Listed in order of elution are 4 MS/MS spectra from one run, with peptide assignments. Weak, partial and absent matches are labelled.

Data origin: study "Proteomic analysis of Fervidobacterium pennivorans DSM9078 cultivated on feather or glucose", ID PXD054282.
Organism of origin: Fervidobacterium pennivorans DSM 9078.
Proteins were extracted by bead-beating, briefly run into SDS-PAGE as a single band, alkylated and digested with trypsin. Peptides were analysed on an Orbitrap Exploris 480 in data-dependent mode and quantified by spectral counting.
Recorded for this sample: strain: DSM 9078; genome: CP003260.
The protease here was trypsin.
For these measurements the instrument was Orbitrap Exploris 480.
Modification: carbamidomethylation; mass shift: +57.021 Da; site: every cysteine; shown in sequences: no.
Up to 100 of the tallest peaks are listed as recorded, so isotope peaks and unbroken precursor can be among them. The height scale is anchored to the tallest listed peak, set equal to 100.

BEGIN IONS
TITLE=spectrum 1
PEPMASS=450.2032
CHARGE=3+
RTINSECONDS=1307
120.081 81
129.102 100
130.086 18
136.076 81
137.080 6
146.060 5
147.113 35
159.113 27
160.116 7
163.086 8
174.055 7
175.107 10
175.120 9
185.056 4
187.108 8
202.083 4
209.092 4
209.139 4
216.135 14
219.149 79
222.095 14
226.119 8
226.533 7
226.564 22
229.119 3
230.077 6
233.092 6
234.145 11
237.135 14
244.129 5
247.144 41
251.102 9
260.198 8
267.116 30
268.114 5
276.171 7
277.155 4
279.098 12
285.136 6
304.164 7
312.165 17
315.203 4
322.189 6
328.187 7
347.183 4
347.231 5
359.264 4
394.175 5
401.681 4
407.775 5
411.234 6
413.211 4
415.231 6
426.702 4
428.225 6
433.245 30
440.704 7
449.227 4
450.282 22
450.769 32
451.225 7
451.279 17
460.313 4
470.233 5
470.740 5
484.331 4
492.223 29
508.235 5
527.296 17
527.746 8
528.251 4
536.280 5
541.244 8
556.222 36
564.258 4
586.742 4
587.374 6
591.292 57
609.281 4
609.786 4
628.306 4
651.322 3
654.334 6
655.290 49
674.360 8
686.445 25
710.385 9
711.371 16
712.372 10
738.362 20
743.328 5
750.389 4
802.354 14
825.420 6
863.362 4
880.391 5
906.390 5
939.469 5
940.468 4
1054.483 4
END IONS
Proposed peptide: MYDNDGNKVHVG
ID confidence: confident
Molecular formula: C56H85N17O20S; Monoisotopic mass: 1347.5877 Da; Share of listed intensity explained: 16%; Source protein: Glucose-6-phosphate isomerase (pgi, H9UDI4); Position in protein: 287-298; Taxon: Fervidobacterium pennivorans; Order not fixed by the main ion series: G6-K8, V11-G12
Fragment matches: 175.107 [y2], 312.165 [y3], 411.234 [y4], 710.385 [y7], 825.420 [y8], 413.211 [y8++], 939.469 [y9], 470.233 [y9++], 1054.483 [y10], 527.746 [y10++], 609.281 [y11++], 347.183 [y7-NH3++], 267.116 [a2], 136.076 [immonium Y], 137.080 [immonium Y iso1], 470.740 [y9++ iso1], 528.251 [y10++ iso1], 609.786 [y11++ iso1], 940.468 [y9 iso1]

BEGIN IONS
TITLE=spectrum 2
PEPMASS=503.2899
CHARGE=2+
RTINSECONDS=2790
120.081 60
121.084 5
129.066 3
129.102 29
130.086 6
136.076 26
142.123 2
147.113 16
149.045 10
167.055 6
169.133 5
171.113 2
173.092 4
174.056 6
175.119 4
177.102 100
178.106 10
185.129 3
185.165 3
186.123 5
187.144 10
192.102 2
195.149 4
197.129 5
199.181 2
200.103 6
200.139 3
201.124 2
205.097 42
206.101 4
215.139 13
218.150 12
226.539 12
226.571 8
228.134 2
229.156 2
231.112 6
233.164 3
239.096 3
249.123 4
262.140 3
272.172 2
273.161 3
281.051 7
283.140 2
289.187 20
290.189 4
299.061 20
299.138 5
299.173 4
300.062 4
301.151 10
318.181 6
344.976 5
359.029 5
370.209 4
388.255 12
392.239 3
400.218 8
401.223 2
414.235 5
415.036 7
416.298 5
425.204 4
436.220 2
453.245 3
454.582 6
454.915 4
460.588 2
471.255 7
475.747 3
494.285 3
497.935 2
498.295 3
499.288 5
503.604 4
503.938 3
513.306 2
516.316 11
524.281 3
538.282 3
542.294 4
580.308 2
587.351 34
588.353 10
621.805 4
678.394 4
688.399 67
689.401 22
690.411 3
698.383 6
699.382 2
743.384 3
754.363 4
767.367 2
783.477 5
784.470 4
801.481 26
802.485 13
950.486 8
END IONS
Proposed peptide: GFLTAQVAAK
ID confidence: confident
Molecular formula: C46H76N12O13; Monoisotopic mass: 1004.5655 Da; Share of listed intensity explained: 68%; Source protein: ABC-type sugar transport system, periplasmic component (Ferpe_0452, H9UAP9); Position in protein: 63-72; Taxon: Fervidobacterium pennivorans; Order not fixed by the main ion series: G1-F2
Fragment matches: 147.113 [y1], 218.150 [y2], 289.187 [y3], 388.255 [y4], 516.316 [y5], 587.351 [y6], 688.399 [y7], 801.481 [y8], 205.097 [b2], 318.181 [b3], 129.102 [y1-H2O], 130.086 [y1-NH3], 200.139 [y2-H2O], 201.124 [y2-NH3], 499.288 [y5-NH3], 783.477 [y8-H2O], 392.239 [y8-H2O++], 177.102 [a2], 494.285 [prec-H2O++], 171.113 [internal VA], 173.092 [internal TA], 187.144 [internal LT-CO], 197.129 [internal LT-H2O], 200.103 [internal AQ], 215.139 [internal LT], 228.134 [internal QV], 283.140 [internal TAQ-H2O], 299.173 [internal AQV], 301.151 [internal TAQ], 370.209 [internal AQVA], 400.218 [internal TAQV], 414.235 [internal LTAQ], 120.081 [immonium F], 121.084 [immonium F iso1], 178.106 [a2 iso1], 206.101 [b2 iso1], 290.189 [y3 iso1], 401.223 [internal TAQV iso1], 588.353 [y6 iso1], 689.401 [y7 iso1], 802.485 [y8 iso1]

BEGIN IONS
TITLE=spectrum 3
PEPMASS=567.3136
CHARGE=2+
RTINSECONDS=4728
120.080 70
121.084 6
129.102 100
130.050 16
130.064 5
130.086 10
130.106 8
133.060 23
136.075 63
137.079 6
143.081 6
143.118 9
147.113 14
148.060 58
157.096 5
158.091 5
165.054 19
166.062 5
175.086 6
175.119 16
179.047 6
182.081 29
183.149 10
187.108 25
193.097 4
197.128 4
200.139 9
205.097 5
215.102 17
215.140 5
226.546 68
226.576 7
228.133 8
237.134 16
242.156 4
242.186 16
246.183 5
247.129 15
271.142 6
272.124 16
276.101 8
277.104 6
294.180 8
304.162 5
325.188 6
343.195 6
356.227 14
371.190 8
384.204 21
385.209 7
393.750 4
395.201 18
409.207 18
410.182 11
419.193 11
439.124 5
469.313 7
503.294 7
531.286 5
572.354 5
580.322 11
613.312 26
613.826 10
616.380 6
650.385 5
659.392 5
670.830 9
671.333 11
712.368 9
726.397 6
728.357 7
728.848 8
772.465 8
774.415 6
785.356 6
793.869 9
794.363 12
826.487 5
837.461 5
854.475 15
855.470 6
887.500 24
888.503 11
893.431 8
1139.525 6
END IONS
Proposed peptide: LKNIFGVDVE
ID confidence: confident
Molecular formula: C52H84N12O16; Monoisotopic mass: 1132.6128 Da; Share of listed intensity explained: 26%; Source protein: Elongation factor G (Ferpe_0029, H9U9J8); Position in protein: 449-458; Taxon: Fervidobacterium pennivorans; Order not fixed by the main ion series: L1-K2, G6-V7
Fragment matches: 148.060 [y1], 247.129 [y2], 242.186 [b2], 356.227 [b3], 469.313 [b4], 616.380 [b5], 772.465 [b7], 887.500 [b8], 130.050 [y1-H2O], 272.124 [internal GVD], 304.162 [internal FGV], 371.190 [internal GVDV], 419.193 [internal FGVD], 503.294 [internal KNIF], 120.080 [immonium F], 121.084 [immonium F iso1], 888.503 [b8 iso1]

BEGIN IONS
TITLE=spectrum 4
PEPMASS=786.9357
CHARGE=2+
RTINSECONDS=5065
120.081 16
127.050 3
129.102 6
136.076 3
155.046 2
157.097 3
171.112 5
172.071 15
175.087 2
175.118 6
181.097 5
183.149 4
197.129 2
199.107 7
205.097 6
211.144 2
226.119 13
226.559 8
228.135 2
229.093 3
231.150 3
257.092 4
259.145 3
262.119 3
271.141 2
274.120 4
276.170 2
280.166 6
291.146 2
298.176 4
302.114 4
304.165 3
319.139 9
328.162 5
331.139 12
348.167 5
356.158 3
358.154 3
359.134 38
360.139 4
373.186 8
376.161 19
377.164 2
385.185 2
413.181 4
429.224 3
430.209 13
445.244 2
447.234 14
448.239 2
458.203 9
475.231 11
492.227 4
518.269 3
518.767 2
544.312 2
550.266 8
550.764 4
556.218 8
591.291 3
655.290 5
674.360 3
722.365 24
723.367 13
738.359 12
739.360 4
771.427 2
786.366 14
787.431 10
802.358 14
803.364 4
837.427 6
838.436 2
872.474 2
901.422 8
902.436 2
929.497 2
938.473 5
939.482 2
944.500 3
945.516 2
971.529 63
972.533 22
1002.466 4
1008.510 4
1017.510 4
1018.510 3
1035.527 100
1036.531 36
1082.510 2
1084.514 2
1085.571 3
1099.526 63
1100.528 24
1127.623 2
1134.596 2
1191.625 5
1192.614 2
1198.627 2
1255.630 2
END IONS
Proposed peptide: IGGFLGVGTPEGIIDK
ID confidence: possible
Fragment matches: 674.360 [y6], 771.427 [y7], 872.474 [y8], 929.497 [y9], 171.112 [b2], 228.135 [b3], 1085.571 [b12], 1198.627 [b13], 129.102 [y1-H2O], 120.081 [immonium F]